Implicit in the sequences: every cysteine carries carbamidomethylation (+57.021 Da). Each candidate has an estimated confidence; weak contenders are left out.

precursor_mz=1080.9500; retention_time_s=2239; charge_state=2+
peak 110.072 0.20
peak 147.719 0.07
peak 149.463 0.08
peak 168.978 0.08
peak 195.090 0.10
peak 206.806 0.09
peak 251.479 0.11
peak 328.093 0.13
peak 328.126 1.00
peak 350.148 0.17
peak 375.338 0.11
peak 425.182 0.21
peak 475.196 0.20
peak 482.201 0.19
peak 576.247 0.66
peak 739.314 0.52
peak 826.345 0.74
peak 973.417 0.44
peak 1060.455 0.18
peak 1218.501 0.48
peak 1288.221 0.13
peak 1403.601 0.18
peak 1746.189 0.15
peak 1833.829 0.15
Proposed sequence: GSGPSGGSGGGANGTSFSYTFHGD, 90%
PTMs: none
Elemental formula: C90H125N27O36
Monoisotopic mass: 2159.8781 Da
Mass error: +3.4 ppm
Matched intensity: 80%
Cleavages seen: 9 of 23
Species: Homo sapiens
Residues whose order the peaks leave open: G1-G11, A12-N13, G14-T15, H22-D24
Peak labels:
- 328.126: y3
- 475.196: y4
- 576.247: y5
- 739.314: y6
- 826.345: y7
- 973.417: y8
- 1060.455: y9
- 1218.501: y11
- 1403.601: y13
- 425.182: b6-H2O
- 482.201: b7-H2O
- 195.090: int. HG
- 110.072: immonium H

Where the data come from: The sample is from Homo sapiens. Ions fragmented via HCD.